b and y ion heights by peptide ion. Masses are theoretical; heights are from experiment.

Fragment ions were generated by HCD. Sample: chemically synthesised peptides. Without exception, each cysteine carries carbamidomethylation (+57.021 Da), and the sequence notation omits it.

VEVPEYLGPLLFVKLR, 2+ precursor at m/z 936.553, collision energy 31
772.964 [100.0] [y13(2+)]
1042.677 [62.0] [y9]
229.118 [49.0] [b2]
985.656 [29.0] [y8]
1155.761 [26.0] [y10]
1544.920 [22.0] [y13]
822.498 [16.0] [y14(2+)]
1318.825 [12.0] [y11]
659.916 [10.0] [y11(2+)]
328.187 [9.0] [b3]
662.435 [7.0] [y5]
717.345 [5.0] [b6]
775.519 [5.0] [y6]
175.119 [4.0] [y1]
416.298 [4.0] [y3]
724.437 [4.0] [y12(2+)]
1447.867 [4.0] [y12]
515.366 [3.0] [y4]
521.842 [3.0] [y9(2+)]
830.429 [3.0] [b7]
288.203 [2.0] [y2]
578.384 [2.0] [y10(2+)]

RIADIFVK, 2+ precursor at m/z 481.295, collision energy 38
456.257 [100.0] [b4]
569.341 [63.0] [b5]
716.409 [45.0] [b6]
147.113 [34.0] [y1]
246.181 [12.0] [y2]
393.250 [3.0] [y3]
815.477 [3.0] [b7]
341.230 [2.0] [b3]
506.334 [2.0] [y4]

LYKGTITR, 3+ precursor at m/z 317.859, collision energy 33
547.320 [100.0] [y5]
276.167 [25.0] [y2]
175.119 [24.0] [y1]
675.415 [12.0] [y6]
389.251 [9.0] [y3]
490.298 [9.0] [y4]
338.211 [8.0] [y6(2+)]
462.271 [1.0] [b4]

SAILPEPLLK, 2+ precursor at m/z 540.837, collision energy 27
696.429 [100.0] [y6]
272.160 [58.0] [b3]
809.513 [28.0] [y7]
348.718 [13.0] [y6(2+)]
470.334 [10.0] [y4]
385.245 [9.0] [b4]
159.076 [8.0] [b2]
922.597 [7.0] [y8]
405.260 [6.0] [y7(2+)]
147.113 [1.0] [y1]
599.376 [1.0] [y5]

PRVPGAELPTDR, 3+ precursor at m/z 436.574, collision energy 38
488.246 [100.0] [y4]
707.383 [67.0] [b7]
175.119 [38.0] [y1]
578.341 [36.0] [b6]
391.194 [27.0] [y3]
507.304 [23.0] [b5]
244.627 [19.0] [y4(2+)]
254.161 [17.0] [b2]
353.230 [11.0] [b3]
601.330 [10.0] [y5]
290.146 [4.0] [y2]
289.674 [2.0] [b6(2+)]
354.195 [2.0] [b7(2+)]
730.373 [2.0] [y6]
820.468 [2.0] [b8]

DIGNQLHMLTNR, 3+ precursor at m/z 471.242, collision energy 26
592.304 [100.0] [y10(2+)]
771.393 [13.0] [y6]
634.334 [8.0] [y5]
229.118 [7.0] [b2]
386.200 [5.0] [y6(2+)]
503.294 [5.0] [y4]
563.793 [5.0] [y9(2+)]
390.210 [4.0] [y3]
442.742 [3.0] [y7(2+)]
506.771 [3.0] [y8(2+)]
884.477 [3.0] [y7]

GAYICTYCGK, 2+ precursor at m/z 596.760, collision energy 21
788.307 [100.0] [y6]
292.129 [54.0] [b3]
532.731 [46.0] [y8(2+)]
901.391 [41.0] [y7]
628.276 [23.0] [y5]
405.213 [20.0] [b4]
451.199 [13.0] [y7(2+)]
527.228 [9.0] [y4]
204.134 [8.0] [y2]
364.165 [8.0] [y3]
1064.454 [8.0] [y8]
565.244 [5.0] [b5]
129.066 [3.0] [b2]
666.292 [3.0] [b6]
989.386 [3.0] [b8]
394.657 [2.0] [y6(2+)]
568.249 [2.0] [y9(2+)]
829.355 [2.0] [b7]
147.113 [1.0] [y1]

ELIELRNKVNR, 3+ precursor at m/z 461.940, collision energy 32
571.344 [100.0] [y9(2+)]
514.802 [96.0] [y8(2+)]
450.280 [55.0] [y7(2+)]
627.886 [13.0] [y10(2+)]
388.230 [9.0] [y3]
393.738 [9.0] [y6(2+)]
243.134 [8.0] [b2]
175.119 [6.0] [y1]
630.368 [5.0] [y5]
289.162 [4.0] [y2]
516.325 [2.0] [y4]

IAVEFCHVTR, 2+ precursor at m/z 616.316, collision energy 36
948.436 [100.0] [y7]
819.393 [91.0] [y6]
185.128 [86.0] [b2]
1047.504 [60.0] [y8]
672.325 [51.0] [y5]
512.294 [40.0] [y4]
1118.541 [33.0] [y9]
175.119 [21.0] [y1]
276.167 [20.0] [y2]
410.200 [19.0] [y6(2+)]
375.235 [18.0] [y3]
524.256 [18.0] [y8(2+)]
474.721 [14.0] [y7(2+)]
284.197 [12.0] [b3]
559.774 [10.0] [y9(2+)]
336.666 [6.0] [y5(2+)]
413.239 [3.0] [b4]

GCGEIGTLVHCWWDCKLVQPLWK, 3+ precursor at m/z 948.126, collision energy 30
543.329 [100.0] [y4]
218.059 [60.0] [b2]
404.123 [50.0] [b4]
333.192 [49.0] [y2]
275.081 [37.0] [b3]
1163.585 [26.0] [y18(2+)]
978.474 [24.0] [y14(2+)]
883.540 [23.0] [y7]
147.113 [17.0] [y1]
671.388 [17.0] [y5]
1171.666 [16.0] [y9]
586.336 [12.0] [y9(2+)]
1220.127 [11.0] [y19(2+)]
909.945 [10.0] [y13(2+)]
1011.635 [9.0] [y8]
517.208 [5.0] [b5]
1086.495 [5.0] [b18(2+)]
446.276 [4.0] [y3]
788.361 [4.0] [b8]
1028.008 [4.0] [y15(2+)]
1084.550 [4.0] [y16(2+)]
1472.772 [4.0] [y11]
829.929 [3.0] [y12(2+)]